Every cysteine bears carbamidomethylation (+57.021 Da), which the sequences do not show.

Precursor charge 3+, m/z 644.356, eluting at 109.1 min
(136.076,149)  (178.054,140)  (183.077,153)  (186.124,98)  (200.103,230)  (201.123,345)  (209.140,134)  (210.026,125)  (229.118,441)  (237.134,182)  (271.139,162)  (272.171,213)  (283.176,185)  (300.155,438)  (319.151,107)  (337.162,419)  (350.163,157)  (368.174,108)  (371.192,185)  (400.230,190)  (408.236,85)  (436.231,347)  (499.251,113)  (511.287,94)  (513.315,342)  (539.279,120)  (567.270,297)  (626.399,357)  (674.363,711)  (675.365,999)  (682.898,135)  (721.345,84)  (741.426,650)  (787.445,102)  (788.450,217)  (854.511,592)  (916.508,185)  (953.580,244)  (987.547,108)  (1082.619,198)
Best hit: AQHVMPGKEVLDLIQPR - confident, 99%
Elemental formula: C85H143N25O24S
Theoretical neutral mass: 1930.0459 Da
Explained intensity: 55%
Cleavages seen: 13 of 16
Protein match: Peptidyl-prolyl cis-trans isomerase (LtaPh_2214200, A0A640KGD5)
Protein's organism: Leishmania tarentolae
Fragment assignments:
b2-NH3: 183.077
int(GK): 186.124
b2: 200.103
int(HV-CO): 209.140
int(HV): 237.134
y2: 272.171
int(PGK): 283.176
b3-H2O: 319.151
b3: 337.162
int(HVM): 368.174
y3: 400.230
a4: 408.236
b4: 436.231
int(PGKEV): 511.287
y4: 513.315
b10^2+: 539.279
b5: 567.270
y5: 626.399
y12^2+: 682.898
b7: 721.345
y6: 741.426
y7: 854.511
y8: 953.580
y9: 1082.619
Probably co-isolated: DLAAQIPPTFGR, 2+, precursor 643.35. Ions: b2 229.118, b3 300.155, b4 371.192, b5 499.251, y6 674.363, y7 787.445

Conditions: Organisms in this study: Leishmania tarentolae and Trypanosoma cruzi cruzi. The digest was prepared with trypsin. Instrument | Q Exactive.